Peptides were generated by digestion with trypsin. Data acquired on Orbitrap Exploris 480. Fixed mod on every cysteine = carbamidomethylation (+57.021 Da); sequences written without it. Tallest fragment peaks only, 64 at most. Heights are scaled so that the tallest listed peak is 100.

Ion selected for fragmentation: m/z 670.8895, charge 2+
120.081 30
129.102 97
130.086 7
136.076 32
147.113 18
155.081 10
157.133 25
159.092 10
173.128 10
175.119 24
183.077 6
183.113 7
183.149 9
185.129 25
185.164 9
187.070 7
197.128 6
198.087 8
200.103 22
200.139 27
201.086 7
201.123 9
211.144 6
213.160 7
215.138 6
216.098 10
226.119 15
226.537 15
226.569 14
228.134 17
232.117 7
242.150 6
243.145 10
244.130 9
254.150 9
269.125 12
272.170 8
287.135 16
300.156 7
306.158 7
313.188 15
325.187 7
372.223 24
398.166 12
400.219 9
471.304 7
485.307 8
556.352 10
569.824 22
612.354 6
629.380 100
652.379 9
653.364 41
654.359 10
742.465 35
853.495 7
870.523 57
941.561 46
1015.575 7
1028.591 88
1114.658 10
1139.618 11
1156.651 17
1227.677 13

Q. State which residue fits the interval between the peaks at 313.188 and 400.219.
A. The spacing of 87.031 matches serine (S), whose residue mass is 87.032.

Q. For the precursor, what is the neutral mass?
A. 1339.764 Da, found by subtracting 1.00728 from the m/z and multiplying the difference by 2.

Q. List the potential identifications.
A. {"IAQSAQLPILMR": "secure, 99%"}

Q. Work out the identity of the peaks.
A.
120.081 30 ?
129.102 97 ?
130.086 7 ?
136.076 32 ?
147.113 18 ?
155.081 10 ?
157.133 25 a2
159.092 10 ?
173.128 10 ?
175.119 24 y1
183.077 6 ?
183.113 7 ?
183.149 9 LP-CO internal
185.129 25 b2
185.164 9 ?
187.070 7 ?
197.128 6 ?
198.087 8 QS-H2O internal
200.103 22 AQ internal
200.139 27 ?
201.086 7 ?
201.123 9 ?
211.144 6 LP internal
213.160 7 ?
215.138 6 ?
216.098 10 QS internal
226.119 15 ?
226.537 15 ?
226.569 14 ?
228.134 17 ?
232.117 7 ?
242.150 6 QL internal
243.145 10 ?
244.130 9 ?
254.150 9 ?
269.125 12 AQS-H2O internal
272.170 8 ?
287.135 16 AQS internal
300.156 7 ?
306.158 7 y2
313.188 15 b3
325.187 7 ?
372.223 24 a4
398.166 12 ?
400.219 9 b4
471.304 7 ?
485.307 8 ?
556.352 10 ?
569.824 22 y10-H2O(2+)
612.354 6 y5-NH3
629.380 100 y5
652.379 9 ?
653.364 41 ?
654.359 10 ?
742.465 35 y6
853.495 7 y7-NH3
870.523 57 y7
941.561 46 y8
1015.575 7 ?
1028.591 88 y9
1114.658 10 ?
1139.618 11 y10-NH3
1156.651 17 y10
1227.677 13 y11

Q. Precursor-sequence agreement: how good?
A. The calculated m/z comes out at 670.8896, for an error of -0.1 ppm.